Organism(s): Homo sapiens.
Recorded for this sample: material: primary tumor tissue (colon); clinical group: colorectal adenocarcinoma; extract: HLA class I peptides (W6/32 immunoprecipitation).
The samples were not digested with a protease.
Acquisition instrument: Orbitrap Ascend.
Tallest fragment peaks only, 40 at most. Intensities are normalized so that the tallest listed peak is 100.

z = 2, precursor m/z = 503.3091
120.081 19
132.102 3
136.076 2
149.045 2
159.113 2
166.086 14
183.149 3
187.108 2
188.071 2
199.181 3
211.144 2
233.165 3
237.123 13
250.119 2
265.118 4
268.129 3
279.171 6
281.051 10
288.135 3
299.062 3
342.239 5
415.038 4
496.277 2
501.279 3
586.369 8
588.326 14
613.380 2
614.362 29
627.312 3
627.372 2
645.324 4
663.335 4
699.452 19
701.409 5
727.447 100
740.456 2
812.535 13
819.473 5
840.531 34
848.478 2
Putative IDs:
1. SARSVILIF (0.80)
2. LRSSGLLLF (0.15)
Observed mass: 1004.604 Da
Annotation under the best match: imm F 120.081; int(SV-CO) 159.113; y1 166.086; int(SV) 187.108; y2 279.171; b5 501.279; a6 586.369; b6 614.362; a7 699.452; b7 727.447; a8 812.535; b8 840.531
Probably co-isolated: TYLPTSPLL, charge 2, m/z 502.79; its peaks: y1 132.102; b2 265.118; y3 342.239; y6 627.372; b6 663.335; y7 740.456